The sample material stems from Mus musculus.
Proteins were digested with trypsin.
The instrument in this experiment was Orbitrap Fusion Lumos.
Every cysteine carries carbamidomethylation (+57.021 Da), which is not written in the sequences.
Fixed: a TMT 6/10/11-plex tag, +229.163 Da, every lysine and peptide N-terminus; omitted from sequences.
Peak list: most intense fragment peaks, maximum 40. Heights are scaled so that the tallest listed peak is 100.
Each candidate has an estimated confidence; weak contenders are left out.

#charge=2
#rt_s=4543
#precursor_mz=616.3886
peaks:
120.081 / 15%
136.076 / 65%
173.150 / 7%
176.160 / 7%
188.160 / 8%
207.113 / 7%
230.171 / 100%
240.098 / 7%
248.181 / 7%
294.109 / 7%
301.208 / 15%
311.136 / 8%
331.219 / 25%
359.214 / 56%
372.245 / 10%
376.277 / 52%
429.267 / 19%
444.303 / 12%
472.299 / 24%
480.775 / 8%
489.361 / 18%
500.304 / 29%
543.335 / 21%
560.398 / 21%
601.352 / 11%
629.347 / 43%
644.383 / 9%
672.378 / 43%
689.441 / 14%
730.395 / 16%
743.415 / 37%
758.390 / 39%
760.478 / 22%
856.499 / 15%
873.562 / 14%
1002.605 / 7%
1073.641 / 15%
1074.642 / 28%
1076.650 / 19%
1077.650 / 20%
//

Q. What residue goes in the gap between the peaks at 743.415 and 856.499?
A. With a residue mass of 113.084, leucine or isoleucine (L/I) matches the gap of 113.084.

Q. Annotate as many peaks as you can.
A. [(376.277, "y1+ +K"), (489.361, "y2+ +I"), (560.398, "y3+ +A"), (689.441, "y4+ +E"), (760.478, "y5+ +A"), (873.562, "y6+ +I"), (359.214, "b1+ +E"), (472.299, "b2+ +I"), (543.335, "b3+ +A"), (672.378, "b4+ +E"), (743.415, "b5+ +A"), (856.499, "b6+ +I"), (331.219, "a1+"), (444.303, "a2+"), (644.383, "a4+"), (230.171, "whole tag")]

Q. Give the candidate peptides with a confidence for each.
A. {"EIAEAIK": 0.99}

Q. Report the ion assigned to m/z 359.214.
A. The ion at m/z 359.214 is b1+, corresponding to the first residue (E), charge 1+.

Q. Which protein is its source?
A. 45 kDa calcium-binding protein (Sdf4, Q61112), residues 175 to 181.

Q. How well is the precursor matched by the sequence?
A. Theoretical m/z = 616.3867, thus error = +3.0 ppm.